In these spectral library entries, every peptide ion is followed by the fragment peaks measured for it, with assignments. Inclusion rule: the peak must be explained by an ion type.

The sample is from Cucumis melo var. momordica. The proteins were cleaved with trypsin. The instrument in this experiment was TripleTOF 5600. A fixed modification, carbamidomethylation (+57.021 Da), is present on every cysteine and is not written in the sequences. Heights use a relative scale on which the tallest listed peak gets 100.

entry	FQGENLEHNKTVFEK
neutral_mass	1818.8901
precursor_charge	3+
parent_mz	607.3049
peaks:
110.073 -- 3 = immonium H,
120.081 -- 79 = immonium F,
129.102 -- 7 = y1-H2O,
130.087 -- 4 = y1-NH3,
147.113 -- 5 = y1,
248.139 -- 3 = a2,
258.147 -- 5 = y2-H2O,
259.105 -- 7 = b2-NH3,
276.138 -- 31 = b2,
301.115 -- 3 = int GEN,
423.227 -- 4 = y3,
522.282 -- 4 = y4,
623.339 -- 4 = y5,
679.855 -- 2 = y11++,
751.443 -- 2 = y6,
865.474 -- 4 = y7,
1002.531 -- 5 = y8,
1131.582 -- 3 = y9,
1527.765 -- 4 = y13-NH3,
1544.769 -- 100 = b13,
1655.807 -- 15 = b14-H2O,
1656.787 -- 3 = b14-NH3,
1672.837 -- 6 = y14,
1673.819 -- 2 = b14,
1819.900 -- 4 = prec
Estimated confidence: 99%